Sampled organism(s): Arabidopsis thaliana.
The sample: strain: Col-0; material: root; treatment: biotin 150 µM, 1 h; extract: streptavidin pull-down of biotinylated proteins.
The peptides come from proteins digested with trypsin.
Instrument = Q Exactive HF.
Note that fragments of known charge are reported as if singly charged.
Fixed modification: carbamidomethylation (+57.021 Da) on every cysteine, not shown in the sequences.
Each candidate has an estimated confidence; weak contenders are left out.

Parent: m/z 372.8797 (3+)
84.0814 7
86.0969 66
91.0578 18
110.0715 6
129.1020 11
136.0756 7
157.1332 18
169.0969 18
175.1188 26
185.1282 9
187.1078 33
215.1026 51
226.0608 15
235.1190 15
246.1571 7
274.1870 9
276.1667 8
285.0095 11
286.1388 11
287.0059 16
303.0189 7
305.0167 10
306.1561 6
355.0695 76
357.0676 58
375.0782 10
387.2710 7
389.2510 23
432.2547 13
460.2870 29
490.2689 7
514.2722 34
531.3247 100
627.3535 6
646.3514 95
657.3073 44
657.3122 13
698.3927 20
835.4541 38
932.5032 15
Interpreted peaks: 175.12 = y1 +R, 514.27 = y4 +PNQ, 627.35 = y5 +L, 698.39 = y6 +A, 835.45 = y7 +H, 932.50 = y8 +P, 185.13 = b2 +IA, 157.13 = a2, 306.16 = internal-APH, 86.10 = imm. L/I, 110.07 = imm. H
Ranking:
* IAPHALPNQR (prob. 99%)
Modifications: none | Molecular formula: C49H81N17O13 | Calculated mass: 1115.6200 Da | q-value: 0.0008 | Precursor neutral mass: 1115.617 Da